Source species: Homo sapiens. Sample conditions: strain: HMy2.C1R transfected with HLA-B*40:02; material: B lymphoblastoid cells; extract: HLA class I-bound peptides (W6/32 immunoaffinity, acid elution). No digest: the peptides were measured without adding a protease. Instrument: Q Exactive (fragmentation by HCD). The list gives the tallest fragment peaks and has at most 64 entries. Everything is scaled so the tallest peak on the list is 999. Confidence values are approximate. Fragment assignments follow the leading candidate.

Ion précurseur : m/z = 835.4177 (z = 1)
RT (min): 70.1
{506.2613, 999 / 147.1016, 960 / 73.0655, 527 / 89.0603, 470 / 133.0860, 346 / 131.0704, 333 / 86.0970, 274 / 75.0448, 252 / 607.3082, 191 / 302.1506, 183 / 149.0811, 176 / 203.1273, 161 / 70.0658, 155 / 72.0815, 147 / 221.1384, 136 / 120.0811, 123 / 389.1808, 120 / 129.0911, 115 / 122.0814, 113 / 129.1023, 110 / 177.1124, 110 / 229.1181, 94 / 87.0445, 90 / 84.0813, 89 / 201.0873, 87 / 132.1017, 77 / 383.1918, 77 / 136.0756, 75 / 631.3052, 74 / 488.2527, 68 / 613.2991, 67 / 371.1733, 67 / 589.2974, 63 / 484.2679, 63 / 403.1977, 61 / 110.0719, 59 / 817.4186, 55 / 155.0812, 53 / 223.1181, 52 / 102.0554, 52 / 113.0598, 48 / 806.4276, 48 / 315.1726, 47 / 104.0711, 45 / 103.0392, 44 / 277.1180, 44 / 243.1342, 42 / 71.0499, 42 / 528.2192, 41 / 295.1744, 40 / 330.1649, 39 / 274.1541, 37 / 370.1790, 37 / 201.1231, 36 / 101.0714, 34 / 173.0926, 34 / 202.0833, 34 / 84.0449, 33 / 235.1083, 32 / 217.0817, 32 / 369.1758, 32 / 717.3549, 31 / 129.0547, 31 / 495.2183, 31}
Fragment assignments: 70.0658 (immonium P); 72.0815 (immonium V); 84.0449 (immonium E-H2O); 102.0554 (immonium E); 120.0811 (immonium F); 201.1231 (a2); 229.1181 (b2); 302.1506 (internal-PGF); 330.1649 (b3); 389.1808 (internal-PGFS); 403.1977 (internal-TPGF); 488.2527 (y5-H2O); 506.2613 (y5); 589.2974 (y6-H2O); 607.3082 (y6); 613.2991 (b6-H2O); 631.3052 (b6)
Proposed peptide: VETPGFSV (confidence 90%)
Mods: none
Cleavages seen: 3 of 7
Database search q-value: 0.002
Taxon: Homo sapiens